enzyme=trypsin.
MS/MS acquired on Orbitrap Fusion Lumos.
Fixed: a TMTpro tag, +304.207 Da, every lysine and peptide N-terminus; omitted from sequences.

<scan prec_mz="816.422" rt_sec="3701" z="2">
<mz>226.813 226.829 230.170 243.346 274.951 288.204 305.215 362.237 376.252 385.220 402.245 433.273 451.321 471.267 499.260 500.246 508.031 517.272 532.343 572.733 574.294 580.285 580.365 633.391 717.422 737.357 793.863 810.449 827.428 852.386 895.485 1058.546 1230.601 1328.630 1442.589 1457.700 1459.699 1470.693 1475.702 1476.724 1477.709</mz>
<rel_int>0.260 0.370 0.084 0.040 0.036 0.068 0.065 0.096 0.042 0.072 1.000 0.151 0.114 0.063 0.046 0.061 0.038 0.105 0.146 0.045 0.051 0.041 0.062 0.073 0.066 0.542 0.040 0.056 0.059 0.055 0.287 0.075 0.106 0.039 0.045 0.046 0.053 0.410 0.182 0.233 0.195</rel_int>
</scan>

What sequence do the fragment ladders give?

Taking the precursor at m/z 816.422 with its charge of 2+, we get a neutral mass of 1630.829 Da.

For the y series, read from the C-terminus and start from water plus a proton (19.018):
y2 288.204: +269.186 = a gap that could be L/I + R
y3 402.245: +114.041 = N
y4 517.272: +115.027 = perhaps D
y5 574.294: +57.022 = G
y6 737.357: +163.063 = Y
y7 852.386: +115.029 = D
Subtract the last y ion from the whole peptide (MH+): 779.45 = a gap that this step does not resolve

b series from the N-terminal end, starting value H+ (1.007):
b1 362.237: +361.230 = G with the terminal +304.21
b2 433.273: +71.036 = A
b3 532.343: +99.070 = V
b4 633.391: +101.048 = T
b6 895.485: +262.094 = a gap that could be D + F, or M + M
b7 1058.546: +163.061 = Y
b9 1230.601: +172.055 = a gap that could be D + G
MH+ less water exceeds the last b ion by 383.23, corresponding to a gap that this step does not resolve

The complement of y 852.386 lies 147.07 from b 633.391: F

That gives GAVTFDYG(115.027 Da)N(269.186 Da); these steps do not settle the rest.

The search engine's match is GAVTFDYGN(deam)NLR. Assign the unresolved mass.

- N(deam): calculated 115.027, observed 115.027
- LR: calculated 269.185, observed 269.186
Whole peptide: calculated 1630.828 Da, measured 1630.829.

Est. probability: 99%
Labelled peaks: 402.245 y3+ | 737.357 y6+ | 895.485 b6+ | 433.273 b2+ | 532.343 b3+ | 1230.601 b9+ | 517.272 y4+ | 362.237 b1+ | 1058.546 b7+ | 633.391 b4+ | 385.220 y3-NH3+ | 288.204 y2+ | 305.215 tag ion | 500.246 y4-NH3+ | 852.386 y7+ | 574.294 y5+ | 499.260 y4-H2O+